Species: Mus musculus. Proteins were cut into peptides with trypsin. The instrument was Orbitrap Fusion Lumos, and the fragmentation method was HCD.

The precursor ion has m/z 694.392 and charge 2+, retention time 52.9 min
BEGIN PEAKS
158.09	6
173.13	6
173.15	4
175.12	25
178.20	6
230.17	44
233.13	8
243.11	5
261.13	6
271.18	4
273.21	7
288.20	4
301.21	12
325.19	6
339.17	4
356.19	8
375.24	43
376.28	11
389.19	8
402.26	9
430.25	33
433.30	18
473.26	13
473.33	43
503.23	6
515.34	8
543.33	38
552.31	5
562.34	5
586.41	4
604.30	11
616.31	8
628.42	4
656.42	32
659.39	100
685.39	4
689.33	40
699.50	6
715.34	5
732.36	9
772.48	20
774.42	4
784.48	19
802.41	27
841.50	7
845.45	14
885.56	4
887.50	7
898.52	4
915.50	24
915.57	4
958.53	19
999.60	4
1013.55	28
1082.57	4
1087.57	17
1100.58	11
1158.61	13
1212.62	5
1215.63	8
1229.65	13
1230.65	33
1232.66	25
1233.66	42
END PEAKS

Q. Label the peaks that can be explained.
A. 175.12 = y1 +R, 288.20 = y2 +L, 375.24 = y3 +S, 604.30 = y6 +GGD, 732.36 = y7 +Q, 845.45 = y8 +L, 958.53 = y9 +L, 1087.57 = y10 +E, 301.21 = b1 +(+229.16)-A, 430.25 = b2 +E, 543.33 = b3 +L, 656.42 = b4 +L, 784.48 = b5 +Q, 841.50 = b6 +G, 898.52 = b7 +G, 1013.55 = b8 +D, 1100.58 = b9 +S, 158.09 = y1-NH3, 271.18 = y2-NH3, 715.34 = y7-NH3, 1082.57 = b9-H2O, 273.21 = a1, 402.26 = a2, 515.34 = a3, 628.42 = a4, 685.39 = p-H2O^2, 243.11 = internal QGG, 356.19 = internal LQGG, 230.17 = cleaved tag

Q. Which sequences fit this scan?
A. (+229.16)-AELLQGGDSLR (confidence 0.99)
Further peaks fit a co-eluting peptide: (+229.16)-GADTDLLPK(+229.16) (2+, m/z 694.41): 376.28 = y1, 473.26 = b3, 473.33 = y2, 586.41 = y3, 689.33 = b5, 699.50 = y4, 802.41 = b6, 915.50 = b7, 915.57 = y6